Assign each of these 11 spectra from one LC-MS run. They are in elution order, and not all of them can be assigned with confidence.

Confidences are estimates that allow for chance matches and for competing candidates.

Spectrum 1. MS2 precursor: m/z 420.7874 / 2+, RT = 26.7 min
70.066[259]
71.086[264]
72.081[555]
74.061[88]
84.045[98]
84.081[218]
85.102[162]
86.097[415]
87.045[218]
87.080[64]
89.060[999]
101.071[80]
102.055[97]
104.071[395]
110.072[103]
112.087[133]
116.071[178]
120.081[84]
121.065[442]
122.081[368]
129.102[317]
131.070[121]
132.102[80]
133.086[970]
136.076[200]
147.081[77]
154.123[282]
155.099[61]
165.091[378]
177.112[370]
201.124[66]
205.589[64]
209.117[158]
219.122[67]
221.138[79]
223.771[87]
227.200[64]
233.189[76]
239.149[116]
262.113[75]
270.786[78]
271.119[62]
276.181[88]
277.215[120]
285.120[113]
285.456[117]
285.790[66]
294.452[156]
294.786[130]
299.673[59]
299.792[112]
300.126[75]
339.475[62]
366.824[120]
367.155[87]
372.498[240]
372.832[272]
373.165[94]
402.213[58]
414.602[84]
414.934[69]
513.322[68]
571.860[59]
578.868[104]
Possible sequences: unidentified

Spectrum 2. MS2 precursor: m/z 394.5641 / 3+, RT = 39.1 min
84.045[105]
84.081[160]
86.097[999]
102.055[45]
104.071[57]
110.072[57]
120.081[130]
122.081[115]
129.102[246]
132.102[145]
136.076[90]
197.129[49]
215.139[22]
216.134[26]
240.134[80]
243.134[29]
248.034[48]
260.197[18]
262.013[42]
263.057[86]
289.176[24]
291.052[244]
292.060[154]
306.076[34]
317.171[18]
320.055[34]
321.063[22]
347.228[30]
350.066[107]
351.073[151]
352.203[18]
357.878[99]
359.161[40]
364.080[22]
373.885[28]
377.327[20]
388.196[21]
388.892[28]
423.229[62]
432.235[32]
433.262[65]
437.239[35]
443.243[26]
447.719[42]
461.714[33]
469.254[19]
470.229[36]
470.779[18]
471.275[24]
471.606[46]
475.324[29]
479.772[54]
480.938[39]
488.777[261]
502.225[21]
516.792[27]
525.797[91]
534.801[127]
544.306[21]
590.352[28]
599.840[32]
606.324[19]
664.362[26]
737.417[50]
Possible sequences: unknown

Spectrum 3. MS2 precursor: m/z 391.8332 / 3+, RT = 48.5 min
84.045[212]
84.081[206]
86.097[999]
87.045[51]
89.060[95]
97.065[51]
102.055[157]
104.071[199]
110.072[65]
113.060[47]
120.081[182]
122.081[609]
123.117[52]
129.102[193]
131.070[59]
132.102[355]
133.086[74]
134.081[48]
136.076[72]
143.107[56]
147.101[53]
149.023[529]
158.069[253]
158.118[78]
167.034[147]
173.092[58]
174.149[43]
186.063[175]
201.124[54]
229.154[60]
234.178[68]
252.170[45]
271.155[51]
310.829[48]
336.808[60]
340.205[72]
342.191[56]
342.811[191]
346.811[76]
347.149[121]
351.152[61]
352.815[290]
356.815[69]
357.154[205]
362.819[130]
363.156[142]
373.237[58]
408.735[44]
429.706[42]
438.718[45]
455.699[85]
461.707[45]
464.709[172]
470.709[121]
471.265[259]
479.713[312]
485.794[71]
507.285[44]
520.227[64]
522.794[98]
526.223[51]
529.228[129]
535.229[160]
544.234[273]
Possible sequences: no peptide assigned

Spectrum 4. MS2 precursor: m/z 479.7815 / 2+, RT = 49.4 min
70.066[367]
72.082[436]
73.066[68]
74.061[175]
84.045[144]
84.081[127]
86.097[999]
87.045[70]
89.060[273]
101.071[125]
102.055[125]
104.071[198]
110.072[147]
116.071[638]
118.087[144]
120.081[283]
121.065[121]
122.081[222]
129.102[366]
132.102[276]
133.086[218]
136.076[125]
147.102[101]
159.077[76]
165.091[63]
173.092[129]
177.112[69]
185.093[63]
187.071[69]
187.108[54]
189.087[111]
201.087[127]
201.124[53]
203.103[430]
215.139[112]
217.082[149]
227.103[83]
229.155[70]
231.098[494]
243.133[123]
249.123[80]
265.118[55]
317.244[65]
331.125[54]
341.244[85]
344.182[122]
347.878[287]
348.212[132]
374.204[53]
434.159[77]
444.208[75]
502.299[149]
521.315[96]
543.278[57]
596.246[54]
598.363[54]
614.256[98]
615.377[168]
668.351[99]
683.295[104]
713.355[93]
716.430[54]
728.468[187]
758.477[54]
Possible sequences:
* TEIIKNQL [good, 95%]
Precursor mass error: -1.1 ppm
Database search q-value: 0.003
Ion assignments: a1 = 74.061 | E-H2O immonium = 84.045 | K-NH3 immonium = 84.081 | L/I immonium = 86.097 | Q immonium = 101.071 | E immonium = 102.055 | y1 = 132.102 | a2 = 203.103 | b2 = 231.098 | y2-NH3 = 243.133 | b3 = 344.182 | y3 = 374.204 | y4 = 502.299 | y5 = 615.377 | y6 = 728.468

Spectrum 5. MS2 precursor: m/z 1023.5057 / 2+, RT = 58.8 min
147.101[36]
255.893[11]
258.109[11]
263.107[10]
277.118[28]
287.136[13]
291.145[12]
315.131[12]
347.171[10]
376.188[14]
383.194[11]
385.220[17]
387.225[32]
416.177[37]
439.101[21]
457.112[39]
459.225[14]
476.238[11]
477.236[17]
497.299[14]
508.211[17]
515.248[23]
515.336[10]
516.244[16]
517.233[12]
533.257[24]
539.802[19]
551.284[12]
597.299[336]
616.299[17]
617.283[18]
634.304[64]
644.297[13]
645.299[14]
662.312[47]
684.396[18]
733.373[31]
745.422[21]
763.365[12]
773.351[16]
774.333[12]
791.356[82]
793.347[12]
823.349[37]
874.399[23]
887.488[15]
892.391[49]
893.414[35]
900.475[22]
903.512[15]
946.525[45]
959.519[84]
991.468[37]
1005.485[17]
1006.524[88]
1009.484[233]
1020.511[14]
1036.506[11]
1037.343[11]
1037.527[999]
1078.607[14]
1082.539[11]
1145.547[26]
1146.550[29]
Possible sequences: not identified

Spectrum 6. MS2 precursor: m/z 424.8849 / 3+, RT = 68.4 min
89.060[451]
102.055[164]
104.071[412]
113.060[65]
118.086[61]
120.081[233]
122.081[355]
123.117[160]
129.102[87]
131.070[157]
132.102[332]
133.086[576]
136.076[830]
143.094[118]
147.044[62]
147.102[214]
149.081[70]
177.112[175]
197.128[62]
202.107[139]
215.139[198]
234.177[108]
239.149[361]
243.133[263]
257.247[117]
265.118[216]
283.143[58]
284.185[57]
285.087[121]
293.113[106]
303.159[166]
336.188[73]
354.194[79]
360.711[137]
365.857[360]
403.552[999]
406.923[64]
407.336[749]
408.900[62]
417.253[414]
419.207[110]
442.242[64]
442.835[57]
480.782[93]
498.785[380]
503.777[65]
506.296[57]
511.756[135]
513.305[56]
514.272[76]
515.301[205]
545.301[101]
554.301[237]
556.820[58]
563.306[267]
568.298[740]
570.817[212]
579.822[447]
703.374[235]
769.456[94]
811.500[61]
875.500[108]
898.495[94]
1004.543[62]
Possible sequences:
* M[Oxidation]EYLRFREL [good, 90%]
Precursor mass error: -0.3 ppm
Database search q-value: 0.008
Ion assignments: E immonium = 102.055 | F immonium = 120.081 | y1 = 132.102 | Y immonium = 136.076 | y2-H2O = 243.133 | y5++ = 360.711 | parent-CH4SO+++ = 403.552 | parent-NH3+++ = 419.207 | y7++ = 498.785 | y8-H2O++ = 554.301 | y8++ = 563.306

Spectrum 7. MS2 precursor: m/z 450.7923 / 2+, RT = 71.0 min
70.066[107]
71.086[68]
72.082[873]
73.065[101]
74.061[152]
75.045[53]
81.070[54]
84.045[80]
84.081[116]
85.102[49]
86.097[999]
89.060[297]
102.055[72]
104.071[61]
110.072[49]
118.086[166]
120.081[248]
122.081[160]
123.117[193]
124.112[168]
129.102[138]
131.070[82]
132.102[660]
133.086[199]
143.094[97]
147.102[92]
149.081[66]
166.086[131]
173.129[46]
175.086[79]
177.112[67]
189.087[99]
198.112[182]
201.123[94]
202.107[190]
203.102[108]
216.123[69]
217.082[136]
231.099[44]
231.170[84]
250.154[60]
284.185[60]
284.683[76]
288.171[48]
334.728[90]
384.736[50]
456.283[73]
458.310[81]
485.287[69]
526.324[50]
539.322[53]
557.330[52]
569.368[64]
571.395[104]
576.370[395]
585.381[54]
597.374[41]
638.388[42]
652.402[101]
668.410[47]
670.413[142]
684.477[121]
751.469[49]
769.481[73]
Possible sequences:
* LDKVITVL [tentative, 40%]
* VTVGVITVL [speculative, 20%]
* LLGATTLVL [speculative, 5%]
The fragments do not clearly separate these candidates.
Ion assignments for the first candidate: V immonium = 72.082 | T immonium = 74.061 | K-NH3 immonium = 84.081 | L/I immonium = 86.097 | y1 = 132.102 | a2 = 201.123 | y2 = 231.170 | b4 = 456.283 | b5 = 569.368 | b6-H2O = 652.402 | b6 = 670.413 | b7-H2O = 751.469 | b7 = 769.481

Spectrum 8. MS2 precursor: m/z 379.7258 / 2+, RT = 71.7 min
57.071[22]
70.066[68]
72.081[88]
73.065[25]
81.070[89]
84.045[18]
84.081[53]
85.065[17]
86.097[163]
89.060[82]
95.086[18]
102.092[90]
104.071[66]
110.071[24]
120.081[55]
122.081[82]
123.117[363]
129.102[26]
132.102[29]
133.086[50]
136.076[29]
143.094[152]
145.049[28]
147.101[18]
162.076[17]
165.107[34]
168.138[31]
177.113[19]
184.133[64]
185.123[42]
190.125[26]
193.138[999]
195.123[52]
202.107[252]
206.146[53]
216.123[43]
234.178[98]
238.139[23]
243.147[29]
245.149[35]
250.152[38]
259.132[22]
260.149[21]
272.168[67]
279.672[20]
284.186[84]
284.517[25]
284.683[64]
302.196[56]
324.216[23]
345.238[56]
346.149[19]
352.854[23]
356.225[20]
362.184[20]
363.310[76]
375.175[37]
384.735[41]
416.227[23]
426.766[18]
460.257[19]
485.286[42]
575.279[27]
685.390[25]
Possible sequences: no reliable match

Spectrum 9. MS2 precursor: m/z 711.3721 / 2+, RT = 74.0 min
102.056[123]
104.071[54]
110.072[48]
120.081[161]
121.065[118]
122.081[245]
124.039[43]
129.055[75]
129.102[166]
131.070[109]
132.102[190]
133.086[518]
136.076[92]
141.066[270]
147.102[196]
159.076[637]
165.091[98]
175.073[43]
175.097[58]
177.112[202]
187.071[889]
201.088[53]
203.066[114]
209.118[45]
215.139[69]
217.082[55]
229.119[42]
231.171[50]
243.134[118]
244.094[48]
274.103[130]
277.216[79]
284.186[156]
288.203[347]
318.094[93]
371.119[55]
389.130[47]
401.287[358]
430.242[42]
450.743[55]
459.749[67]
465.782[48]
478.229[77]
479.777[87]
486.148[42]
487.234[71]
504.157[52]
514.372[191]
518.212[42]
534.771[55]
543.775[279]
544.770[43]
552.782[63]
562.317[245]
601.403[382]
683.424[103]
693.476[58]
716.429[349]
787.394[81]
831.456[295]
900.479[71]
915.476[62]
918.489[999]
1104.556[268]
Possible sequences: no confident match

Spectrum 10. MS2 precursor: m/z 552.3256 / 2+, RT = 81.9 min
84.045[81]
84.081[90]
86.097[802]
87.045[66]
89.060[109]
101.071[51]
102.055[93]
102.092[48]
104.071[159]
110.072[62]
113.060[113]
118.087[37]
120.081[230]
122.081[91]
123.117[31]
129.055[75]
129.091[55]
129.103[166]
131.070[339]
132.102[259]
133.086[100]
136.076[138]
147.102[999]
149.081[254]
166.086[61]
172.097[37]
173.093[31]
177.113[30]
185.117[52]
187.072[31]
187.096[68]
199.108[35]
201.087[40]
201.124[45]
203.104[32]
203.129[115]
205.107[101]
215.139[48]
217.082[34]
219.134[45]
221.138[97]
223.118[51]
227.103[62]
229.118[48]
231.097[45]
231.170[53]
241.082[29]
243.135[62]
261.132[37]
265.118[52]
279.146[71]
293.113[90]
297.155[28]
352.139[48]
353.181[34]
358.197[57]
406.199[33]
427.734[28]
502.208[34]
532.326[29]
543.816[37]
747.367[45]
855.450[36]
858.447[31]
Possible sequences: unknown

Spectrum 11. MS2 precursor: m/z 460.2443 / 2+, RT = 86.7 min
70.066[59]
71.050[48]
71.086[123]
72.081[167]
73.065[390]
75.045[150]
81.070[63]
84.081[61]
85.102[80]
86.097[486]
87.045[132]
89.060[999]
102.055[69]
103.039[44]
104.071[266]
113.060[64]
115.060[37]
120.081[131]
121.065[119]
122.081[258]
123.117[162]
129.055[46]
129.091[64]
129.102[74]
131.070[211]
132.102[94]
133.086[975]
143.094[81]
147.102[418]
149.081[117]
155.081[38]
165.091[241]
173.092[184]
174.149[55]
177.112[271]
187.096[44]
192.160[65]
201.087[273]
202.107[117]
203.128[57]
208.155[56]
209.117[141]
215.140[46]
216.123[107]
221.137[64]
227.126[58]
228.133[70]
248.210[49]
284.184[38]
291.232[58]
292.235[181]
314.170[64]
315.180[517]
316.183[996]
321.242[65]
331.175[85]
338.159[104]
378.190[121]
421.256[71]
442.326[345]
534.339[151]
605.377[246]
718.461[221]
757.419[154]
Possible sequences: unknown
Some peaks fit a peptide that may have been co-isolated: AELAIFRV [z=2] - b2 = 201.087 | b3 = 314.170 | y3 = 421.256 | y4 = 534.339 | y5 = 605.377 | y6 = 718.461

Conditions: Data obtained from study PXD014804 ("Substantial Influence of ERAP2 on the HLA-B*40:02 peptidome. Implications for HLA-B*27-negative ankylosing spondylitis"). The specimen is from Homo sapiens. Recorded for this sample: strain: HMy2.C1R transfected with HLA-B*40:02; material: B lymphoblastoid cells; extract: HLA class I-bound peptides (W6/32 immunoaffinity, acid elution). Peptides analyzed as is, no protease digest. Instrument: Q Exactive; fragmentation: HCD.